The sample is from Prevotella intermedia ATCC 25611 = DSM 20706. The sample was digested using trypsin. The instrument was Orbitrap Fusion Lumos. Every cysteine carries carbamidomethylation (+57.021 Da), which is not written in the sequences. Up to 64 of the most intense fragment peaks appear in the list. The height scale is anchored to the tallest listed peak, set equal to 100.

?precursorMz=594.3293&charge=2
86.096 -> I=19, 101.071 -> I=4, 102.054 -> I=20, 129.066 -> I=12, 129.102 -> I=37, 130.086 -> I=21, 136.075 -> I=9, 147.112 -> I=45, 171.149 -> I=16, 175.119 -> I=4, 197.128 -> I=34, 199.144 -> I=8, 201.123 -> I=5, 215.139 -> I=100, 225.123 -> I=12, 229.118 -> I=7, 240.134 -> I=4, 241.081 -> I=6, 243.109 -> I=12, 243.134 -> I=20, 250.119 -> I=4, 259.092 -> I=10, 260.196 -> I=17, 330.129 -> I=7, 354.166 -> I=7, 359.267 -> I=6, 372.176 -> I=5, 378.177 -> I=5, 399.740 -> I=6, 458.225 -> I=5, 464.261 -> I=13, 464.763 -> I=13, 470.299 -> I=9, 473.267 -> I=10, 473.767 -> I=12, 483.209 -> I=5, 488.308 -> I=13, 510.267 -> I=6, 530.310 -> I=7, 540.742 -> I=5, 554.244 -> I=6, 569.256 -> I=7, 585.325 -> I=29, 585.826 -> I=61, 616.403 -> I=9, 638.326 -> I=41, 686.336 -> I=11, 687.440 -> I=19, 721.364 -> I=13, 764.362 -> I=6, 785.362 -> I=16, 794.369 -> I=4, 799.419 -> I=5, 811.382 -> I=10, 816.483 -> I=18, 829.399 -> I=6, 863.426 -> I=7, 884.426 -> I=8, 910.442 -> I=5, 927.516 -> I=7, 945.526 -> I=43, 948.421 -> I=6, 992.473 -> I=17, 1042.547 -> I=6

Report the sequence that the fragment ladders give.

Precursor: m/z 594.3293; charge: 2+; neutral mass: 1186.644 Da.

y ions: C-terminus first, starting mass water plus a proton (19.018):
y1 147.112: +128.094 = K
y2 260.196: +113.084 = L/I
y3 359.267: +99.071 = V
y4 488.308: +129.041 = E
y5 616.403: +128.095 = K
y6 687.440: +71.037 = A
y7 816.483: +129.043 = E
y8 945.526: +129.043 = E
Step from the final y ion to the whole peptide (MH+): 242.13 = possibly E + L/I, or K + N

Start at 1.007 (a proton) and follow the b series from the N-terminus:
b2 243.134: +242.127 = possibly E + L/I, or K + N
b3 372.176: +129.042 = E
b? 829.399: +457.223 = a gap that this step does not resolve
Beyond the last b ion, up to the whole peptide (MH+, less water): 340.24 = a gap that this step does not resolve

The steps fix [242.127]EEAKEVLK, where a mass stands for residues that they leave open. Any L could be I.

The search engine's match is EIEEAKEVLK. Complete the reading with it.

242.127 = EI (calculated 242.127)
Whole peptide: calculated 1186.645 Da, measured 1186.644.

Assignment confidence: 99%
Peak annotations: imm(L/I) (86.10) | a1 (102.05) | y1-H2O (129.10) | y1-NH3 (130.09) | y1 (147.11) | int EV-CO (201.12) | a2 (215.14) | b2-H2O (225.12) | int EV (229.12) | int EE-H2O (241.08) | b2 (243.13) | int EE (259.09) | y2 (260.20) | int EEA (330.13) | b3-H2O (354.17) | y3 (359.27) | b3 (372.18) | y7-H2O(2+) (399.74) | int EEAK (458.23) | y8-H2O(2+) (464.26) | y8-H2O(2+) 13C (464.76) | y4-H2O (470.30) | y8(2+) (473.27) | y8(2+) 13C (473.77) | b4-H2O (483.21) | y4 (488.31) | b5-H2O (554.24) | p-H2O(2+) (585.33) | y5 (616.40) | y6 (687.44) | b7-H2O (811.38) | y7 (816.48) | b7 (829.40) | y8-H2O (927.52) | y8 (945.53)